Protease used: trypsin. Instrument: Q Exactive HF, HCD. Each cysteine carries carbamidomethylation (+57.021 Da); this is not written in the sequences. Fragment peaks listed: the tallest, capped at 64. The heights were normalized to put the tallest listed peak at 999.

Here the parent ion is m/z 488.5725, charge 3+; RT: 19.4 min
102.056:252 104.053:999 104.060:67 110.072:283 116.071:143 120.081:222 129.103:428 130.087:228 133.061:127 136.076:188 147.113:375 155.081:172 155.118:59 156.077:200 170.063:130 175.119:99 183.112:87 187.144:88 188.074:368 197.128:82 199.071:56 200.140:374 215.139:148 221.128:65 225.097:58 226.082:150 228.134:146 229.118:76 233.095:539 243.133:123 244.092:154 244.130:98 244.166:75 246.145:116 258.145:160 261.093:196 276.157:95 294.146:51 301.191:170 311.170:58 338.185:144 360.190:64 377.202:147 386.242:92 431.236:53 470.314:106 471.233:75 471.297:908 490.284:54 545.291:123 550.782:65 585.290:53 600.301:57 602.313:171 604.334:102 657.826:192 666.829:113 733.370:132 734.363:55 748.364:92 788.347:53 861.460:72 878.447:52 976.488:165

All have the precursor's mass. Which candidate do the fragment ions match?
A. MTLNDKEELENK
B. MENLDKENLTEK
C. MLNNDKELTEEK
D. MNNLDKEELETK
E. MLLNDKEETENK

B
Matched b and y fragment ions: 3 for A, 13 for B, 4 for C, 5 for D and 2 for E.

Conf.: high
What each peak is: {"147.113": "y1", "276.157": "y2", "377.202": "y3", "490.284": "y4", "604.334": "y5", "733.370": "y6", "861.460": "y7", "431.236": "y7^2", "976.488": "y8", "545.291": "y9^2", "602.313": "y10^2", "666.829": "y11^2", "261.093": "b2", "129.103": "y1-H2O", "130.087": "y1-NH3", "258.145": "y2-H2O", "657.826": "y11-H2O^2", "233.095": "a2", "102.056": "imm. E", "104.053": "imm. M"}